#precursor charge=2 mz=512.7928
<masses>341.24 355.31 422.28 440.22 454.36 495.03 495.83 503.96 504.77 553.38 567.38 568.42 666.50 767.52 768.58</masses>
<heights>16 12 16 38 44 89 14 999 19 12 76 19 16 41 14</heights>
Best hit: EQTVIVHAK
P(correct): 0.99
Chemical formula: C45H77N13O14
Calculated mass: 1023.5713 Da
Precursor error: -0.2 ppm
Cleavages seen: 4 of 8
Assigned peaks: [(355.31, "y3"), (454.36, "y4"), (567.38, "y5"), (767.52, "y7"), (341.24, "b3-18"), (440.22, "b4-18"), (553.38, "b5-18"), (503.96, "precursor-18^2"), (568.42, "y5 13C"), (768.58, "y7 13C")]

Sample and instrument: Species listed for the study: Bathymodiolus thermophilus and Bathymodiolus azoricus. Sample conditions: material: gill tissue. Peptides were generated by digestion with trypsin. Expect fragment mass errors of up to 0.5 m/z.